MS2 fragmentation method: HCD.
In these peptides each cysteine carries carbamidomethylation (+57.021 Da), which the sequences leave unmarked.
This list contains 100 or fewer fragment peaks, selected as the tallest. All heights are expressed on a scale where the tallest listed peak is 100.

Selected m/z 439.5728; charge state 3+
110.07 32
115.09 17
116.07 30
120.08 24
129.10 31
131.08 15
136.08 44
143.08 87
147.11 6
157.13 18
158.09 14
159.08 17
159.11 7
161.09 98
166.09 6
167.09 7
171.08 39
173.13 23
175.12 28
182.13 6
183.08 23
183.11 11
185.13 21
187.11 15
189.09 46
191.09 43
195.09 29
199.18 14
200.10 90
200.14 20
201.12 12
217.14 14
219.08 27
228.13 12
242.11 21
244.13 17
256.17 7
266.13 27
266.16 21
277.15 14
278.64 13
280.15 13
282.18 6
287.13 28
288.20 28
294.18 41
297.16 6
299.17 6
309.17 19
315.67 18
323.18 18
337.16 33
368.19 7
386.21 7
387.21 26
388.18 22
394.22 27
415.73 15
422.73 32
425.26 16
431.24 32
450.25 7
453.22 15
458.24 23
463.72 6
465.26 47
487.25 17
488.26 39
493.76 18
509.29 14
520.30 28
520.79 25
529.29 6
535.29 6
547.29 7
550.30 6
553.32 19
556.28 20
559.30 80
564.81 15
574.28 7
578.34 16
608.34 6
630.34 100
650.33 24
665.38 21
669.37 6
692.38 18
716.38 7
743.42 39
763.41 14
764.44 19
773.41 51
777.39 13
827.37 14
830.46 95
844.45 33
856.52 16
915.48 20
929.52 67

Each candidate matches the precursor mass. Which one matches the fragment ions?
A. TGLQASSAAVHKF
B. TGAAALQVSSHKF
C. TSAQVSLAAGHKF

C, namely TSAQVSLAAGHKF. Series b and y, matched ions: 5 for A, 5 for B and 20 for C.

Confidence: near certain, 99%
Peak identities:
m/z 166.09: y1
m/z 294.18: y2
m/z 431.24: y3
m/z 488.26: y4
m/z 559.30: y5
m/z 280.15: y5²⁺
m/z 630.34: y6
m/z 315.67: y6²⁺
m/z 743.42: y7
m/z 830.46: y8
m/z 415.73: y8²⁺
m/z 929.52: y9
m/z 465.26: y9²⁺
m/z 529.29: y10²⁺
m/z 564.81: y11²⁺
m/z 608.34: y12²⁺
m/z 189.09: b2
m/z 388.18: b4
m/z 487.25: b5
m/z 574.28: b6
m/z 277.15: y2-NH3
m/z 520.30: y10-H2O²⁺
m/z 520.79: y10-NH3²⁺
m/z 171.08: b2-H2O
m/z 242.11: b3-H2O
m/z 556.28: b6-H2O
m/z 669.37: b7-H2O
m/z 161.09: a2
m/z 115.09: internal-AA-CO
m/z 131.08: internal-SA-CO
m/z 143.08: internal-AA
m/z 157.13: internal-LA-CO
m/z 159.08: internal-SA
m/z 159.11: internal-VS-CO
m/z 167.09: internal-GH-CO
m/z 173.13: internal-SL-CO
m/z 183.11: internal-SL-H2O
m/z 185.13: internal-LA
m/z 187.11: internal-VS
m/z 195.09: internal-GH
m/z 200.10: internal-AQ
m/z 200.14: internal-QV-CO
m/z 201.12: internal-SL
m/z 228.13: internal-QV
m/z 256.17: internal-LAA
m/z 266.13: internal-AGH
m/z 266.16: internal-HK
m/z 287.13: internal-SAQ
m/z 299.17: internal-AQV
m/z 323.18: internal-GHK
m/z 337.16: internal-AAGH
m/z 386.21: internal-SAQV
m/z 394.22: internal-AGHK
m/z 110.07: immonium H
m/z 120.08: immonium F